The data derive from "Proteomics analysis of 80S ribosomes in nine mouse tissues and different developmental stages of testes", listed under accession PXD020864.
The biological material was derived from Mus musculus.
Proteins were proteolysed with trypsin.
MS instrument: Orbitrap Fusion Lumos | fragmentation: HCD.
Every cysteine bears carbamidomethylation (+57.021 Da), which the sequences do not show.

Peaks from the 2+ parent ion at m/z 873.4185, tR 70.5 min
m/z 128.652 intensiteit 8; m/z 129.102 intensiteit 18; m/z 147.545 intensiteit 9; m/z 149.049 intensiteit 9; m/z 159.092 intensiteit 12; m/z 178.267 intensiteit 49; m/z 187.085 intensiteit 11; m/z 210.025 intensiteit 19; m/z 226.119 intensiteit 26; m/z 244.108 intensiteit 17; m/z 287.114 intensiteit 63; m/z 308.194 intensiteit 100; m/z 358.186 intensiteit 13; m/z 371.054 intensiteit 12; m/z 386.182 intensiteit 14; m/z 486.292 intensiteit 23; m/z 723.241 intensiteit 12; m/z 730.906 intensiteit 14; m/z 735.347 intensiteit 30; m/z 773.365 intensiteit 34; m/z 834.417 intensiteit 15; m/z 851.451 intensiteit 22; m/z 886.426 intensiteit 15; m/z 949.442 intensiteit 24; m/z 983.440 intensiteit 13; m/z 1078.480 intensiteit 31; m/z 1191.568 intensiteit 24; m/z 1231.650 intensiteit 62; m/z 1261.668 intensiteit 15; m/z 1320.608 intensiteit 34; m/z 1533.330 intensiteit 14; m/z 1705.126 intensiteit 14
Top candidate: LSPQELEDVGTELCR
P(correct): 99%
Also possible: none
Modified residues: only the fixed ones
Calculated mass: 1744.8302 Da
Explained intensity: 25%
Protein match: 60 kDa lysophospholipase (Aspg, A0JNU3)
Protein positions: 490-504
Species: Mus musculus
Stretches of unproven order: L1-S2, P3-Q4, G10-R15
Peak annotations: 1320.608 = y11, 773.365 = y13^2, 1078.480 = y9, 735.347 = y6, 949.442 = y8, 1191.568 = y10, 834.417 = y7